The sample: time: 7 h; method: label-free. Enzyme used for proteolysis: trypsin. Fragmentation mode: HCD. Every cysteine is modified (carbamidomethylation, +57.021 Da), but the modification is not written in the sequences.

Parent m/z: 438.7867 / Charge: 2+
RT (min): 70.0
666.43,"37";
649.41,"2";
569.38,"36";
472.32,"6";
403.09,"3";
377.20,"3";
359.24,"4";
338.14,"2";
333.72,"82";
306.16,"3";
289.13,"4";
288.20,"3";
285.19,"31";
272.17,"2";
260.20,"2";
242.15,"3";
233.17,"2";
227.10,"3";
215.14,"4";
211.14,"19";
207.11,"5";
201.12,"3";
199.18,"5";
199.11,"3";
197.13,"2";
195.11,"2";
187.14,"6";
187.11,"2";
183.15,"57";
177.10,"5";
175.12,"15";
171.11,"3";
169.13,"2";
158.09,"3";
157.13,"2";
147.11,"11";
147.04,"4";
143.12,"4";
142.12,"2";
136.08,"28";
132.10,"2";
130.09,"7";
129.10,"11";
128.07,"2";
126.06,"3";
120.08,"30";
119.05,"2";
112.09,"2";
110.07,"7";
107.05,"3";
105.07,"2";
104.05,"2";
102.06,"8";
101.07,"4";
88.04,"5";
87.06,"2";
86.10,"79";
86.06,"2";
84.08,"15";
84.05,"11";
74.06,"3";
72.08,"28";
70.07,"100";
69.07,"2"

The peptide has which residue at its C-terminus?
The residue is arginine (R).

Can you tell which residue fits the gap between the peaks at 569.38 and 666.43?
The separation is 97.05, consistent with proline (P) at residue mass 97.05.

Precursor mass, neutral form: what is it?
A neutral mass of 875.559 Da follows from (m/z − 1.00728) × 2.

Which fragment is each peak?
[(175.12, "y(1)"), (359.24, "y(3)"), (472.32, "y(4)"), (569.38, "y(5)"), (285.19, "y(5)++"), (666.43, "y(6)"), (333.72, "y(6)++"), (211.14, "b(2)"), (158.09, "y(1)-NH3"), (649.41, "y(6)-NH3"), (183.15, "a(2)"), (195.11, "internal PP"), (70.07, "imm(P)"), (86.10, "imm(L/I)"), (112.09, "imm(R-NH3)")]

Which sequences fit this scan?
PLPPLLAR
Certainty: 98%

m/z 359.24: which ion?
It is y(3) at m/z 359.24: the last 3 residues (LAR), charge 1+.

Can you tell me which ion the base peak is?
That's imm(P) at m/z 70.07, in other words the immonium ion of proline.

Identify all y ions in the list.
y1, y3, y4, y5 and y6.

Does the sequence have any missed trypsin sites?
None were missed.